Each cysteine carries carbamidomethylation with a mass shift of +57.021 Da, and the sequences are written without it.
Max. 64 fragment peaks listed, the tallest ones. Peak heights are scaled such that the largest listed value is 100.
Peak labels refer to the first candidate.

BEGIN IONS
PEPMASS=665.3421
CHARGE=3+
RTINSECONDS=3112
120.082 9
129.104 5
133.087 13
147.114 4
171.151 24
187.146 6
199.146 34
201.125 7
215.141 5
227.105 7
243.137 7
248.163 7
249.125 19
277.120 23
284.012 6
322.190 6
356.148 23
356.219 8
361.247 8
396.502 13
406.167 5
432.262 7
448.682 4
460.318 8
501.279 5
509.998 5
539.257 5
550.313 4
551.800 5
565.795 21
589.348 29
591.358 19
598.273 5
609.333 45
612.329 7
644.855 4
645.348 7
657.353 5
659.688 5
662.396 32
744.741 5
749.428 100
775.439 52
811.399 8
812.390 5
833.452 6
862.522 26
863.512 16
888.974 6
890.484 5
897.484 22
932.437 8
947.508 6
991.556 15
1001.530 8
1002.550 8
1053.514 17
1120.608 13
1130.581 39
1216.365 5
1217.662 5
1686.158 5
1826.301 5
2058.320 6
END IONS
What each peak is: y1 +K at 147.114, y2 +T at 248.163, y3 +L at 361.247, y4 +V at 460.318, y5 +M at 591.358, y6 +A at 662.396, y7 +S at 749.428, y8 +I at 862.522, y9 +E at 991.556, y10 +E at 1120.608, y11 +P at 1217.662, y11 2+ at 609.333, y12 2+ +A at 644.855, y17 2+ at 947.508, y1-H2O at 129.104, y10-H2O 2+ at 551.800, parent-NH3 3+ at 659.688, int(PEE) at 356.148, imm F at 120.082
Ranked matches:
1. [Carbamyl]-GQTKTFAPEEISAMVLTK - 90%
Formula: C87H144N22O29S | Error: -7.3 ppm | Backbone bonds with an ion: 13 of 17 | Protein match: Endoplasmic reticulum chaperone BiP (HSPA5, P11021) | Residues: 135-152

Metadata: Sample origin: Homo sapiens. Fragmentation mode: HCD.